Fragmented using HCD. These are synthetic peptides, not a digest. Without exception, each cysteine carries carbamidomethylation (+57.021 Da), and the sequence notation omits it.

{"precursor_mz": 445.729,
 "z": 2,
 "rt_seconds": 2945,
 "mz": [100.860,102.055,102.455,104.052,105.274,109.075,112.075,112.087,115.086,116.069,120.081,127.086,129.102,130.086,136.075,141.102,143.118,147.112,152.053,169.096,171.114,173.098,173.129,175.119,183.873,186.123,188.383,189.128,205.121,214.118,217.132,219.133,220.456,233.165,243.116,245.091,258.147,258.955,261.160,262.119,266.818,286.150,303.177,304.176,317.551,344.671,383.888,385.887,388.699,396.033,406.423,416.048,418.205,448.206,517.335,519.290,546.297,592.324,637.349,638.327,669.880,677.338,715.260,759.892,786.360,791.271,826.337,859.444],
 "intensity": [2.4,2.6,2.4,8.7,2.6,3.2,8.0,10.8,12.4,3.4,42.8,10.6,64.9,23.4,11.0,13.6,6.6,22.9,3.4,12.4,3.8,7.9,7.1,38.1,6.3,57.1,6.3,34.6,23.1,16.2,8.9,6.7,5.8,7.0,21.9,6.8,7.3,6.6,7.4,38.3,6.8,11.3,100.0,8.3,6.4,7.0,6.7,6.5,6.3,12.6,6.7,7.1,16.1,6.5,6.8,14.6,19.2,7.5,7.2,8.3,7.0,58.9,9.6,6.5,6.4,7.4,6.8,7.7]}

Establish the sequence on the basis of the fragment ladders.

Precursor m/z 445.729 at 2+ works out to 889.443 Da neutral mass.

y series, C-terminal end first, starting from the mass of water plus a proton (19.018):
y1 175.119: +156.101 = R
y2 303.177: +128.058 = Q
y3 418.205: +115.028 = D
y4 546.297: +128.092 = K
y5 677.338: +131.041 = M
End of the y ladder to MH+: 213.11 = a gap that fits G + R, or N + V (order open)

Partial sequence: <gap 213.11>MKDQR.

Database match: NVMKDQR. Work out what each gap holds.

NV weighs 213.111, for the gap of 213.11.
The whole peptide comes to 889.444 Da, against 889.443 measured.

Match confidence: near certain, 98%
Fragment ions: 104.052 M immonium, 112.087 R-NH3 immonium, 175.119 y1, 186.123 a2, 214.118 b2, 286.150 y2-NH3, 303.177 y2, 418.205 y3, 546.297 y4, 677.338 y5